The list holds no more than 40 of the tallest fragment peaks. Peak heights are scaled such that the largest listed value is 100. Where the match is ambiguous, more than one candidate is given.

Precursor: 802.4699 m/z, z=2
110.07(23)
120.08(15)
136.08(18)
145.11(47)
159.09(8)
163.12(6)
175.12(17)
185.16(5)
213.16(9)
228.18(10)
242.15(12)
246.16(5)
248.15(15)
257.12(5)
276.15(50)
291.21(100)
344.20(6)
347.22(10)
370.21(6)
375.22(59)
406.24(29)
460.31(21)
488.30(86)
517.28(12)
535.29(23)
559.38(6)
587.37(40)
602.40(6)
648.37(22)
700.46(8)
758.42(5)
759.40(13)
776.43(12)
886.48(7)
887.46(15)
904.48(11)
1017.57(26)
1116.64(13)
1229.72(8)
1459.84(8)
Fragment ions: y1 +K(itraq4) at 291.21; y2 +D at 406.24; y3 +E at 535.29; y4 +L at 648.37; y5 +Q at 776.43; y6 +Q at 904.48; y7 +L at 1017.57; y8 +V at 1116.64; y9 +L at 1229.72; b1 +(itraq4)-M at 276.15; b2 +V at 375.22; b3 +L at 488.30; b4 +V at 587.37; b5 +L at 700.46; y3-H2O at 517.28; y5-H2O at 758.42; y5-NH3 at 759.40; y6-H2O at 886.48; y6-NH3 at 887.46; a1 at 248.15; a2 at 347.22; a3 at 460.31; a4 at 559.38; internal VL-CO at 185.16; internal VL at 213.16; internal LQ at 242.15; internal QQ at 257.12; internal LQQ at 370.21; intact tag at 145.11
Candidate peptides:
#1 (itraq4)-MVLVLQQLEDK(itraq4) | high, 99%
Mods: an iTRAQ 4-plex tag on the N-terminus and an iTRAQ 4-plex tag on K11
Precursor mass error: -0.4 ppm
Bond coverage: 10 of 10
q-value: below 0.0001
Taxon: Mus musculus
Measured neutral mass: 1602.925 Da
Order not shown by the fragments: none

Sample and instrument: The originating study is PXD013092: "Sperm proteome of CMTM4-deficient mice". Species of origin: Mus musculus. Recorded for this sample: material: sperm; itraq mix: Cmtm4 knockout and wild type. The digestion used trypsin. The peptides were measured on Q Exactive.